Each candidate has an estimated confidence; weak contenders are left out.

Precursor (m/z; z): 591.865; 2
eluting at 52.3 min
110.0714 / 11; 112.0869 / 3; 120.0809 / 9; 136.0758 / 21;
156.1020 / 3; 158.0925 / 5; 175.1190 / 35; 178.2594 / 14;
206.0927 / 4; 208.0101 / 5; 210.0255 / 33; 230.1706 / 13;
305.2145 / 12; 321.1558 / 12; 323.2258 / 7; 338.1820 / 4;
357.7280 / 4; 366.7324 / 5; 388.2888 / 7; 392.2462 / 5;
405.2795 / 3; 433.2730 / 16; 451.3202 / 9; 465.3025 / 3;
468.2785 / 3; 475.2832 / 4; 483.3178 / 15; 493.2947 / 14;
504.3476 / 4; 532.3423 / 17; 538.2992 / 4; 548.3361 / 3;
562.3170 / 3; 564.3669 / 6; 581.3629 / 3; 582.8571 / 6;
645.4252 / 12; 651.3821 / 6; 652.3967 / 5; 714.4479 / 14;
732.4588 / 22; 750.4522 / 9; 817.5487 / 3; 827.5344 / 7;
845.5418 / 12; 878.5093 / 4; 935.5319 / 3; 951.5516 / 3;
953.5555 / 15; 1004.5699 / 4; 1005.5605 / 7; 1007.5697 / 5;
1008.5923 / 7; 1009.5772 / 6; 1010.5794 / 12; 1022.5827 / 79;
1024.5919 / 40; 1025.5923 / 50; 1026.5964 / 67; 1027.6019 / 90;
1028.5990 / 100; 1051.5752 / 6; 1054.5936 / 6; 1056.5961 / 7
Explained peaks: 175.1190: y(1) +R; 338.1820: y(2) +Y; 538.2992: y(4) +SL; 651.3821: y(5) +L; 750.4522: y(6) +V; 433.2730: b(1) +(tmtpro)-Q; 532.3423: b(2) +V; 645.4252: b(3) +L; 732.4588: b(4) +S; 845.5418: b(5) +L; 158.0925: y(1)-NH3; 321.1558: y(2)-NH3; 714.4479: b(4)-H2O; 827.5344: b(5)-H2O; 405.2795: a(1); 504.3476: a(2); 817.5487: a(5); 582.8571: precursor-H2O^2; 112.0869: imm. R-NH3; 136.0758: imm. Y; 305.2145: intact tag
Best hit: (tmtpro)-QVLSLYR
Confidence: secure, 99%
Also possible: -
Modified residues: a TMTpro tag on the N-terminus; Molecular formula: C48[13C]7H92N12[15N]2O14; Monoisotopic mass: 1181.7093 Da; Intensity explained: 24%; Cleavages seen: 6 of 6; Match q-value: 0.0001; From protein: Succinate dehydrogenase assembly factor 1, mitochondrial (Sdhaf1, Q3U276); Neutral mass: 1181.715 Da

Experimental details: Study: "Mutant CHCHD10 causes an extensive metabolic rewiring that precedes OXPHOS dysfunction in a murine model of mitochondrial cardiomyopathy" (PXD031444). Taxonomy: Mus musculus. Experimental condition: material: heart. Enzyme used for proteolysis: trypsin. Setup: Orbitrap Fusion Lumos, HCD.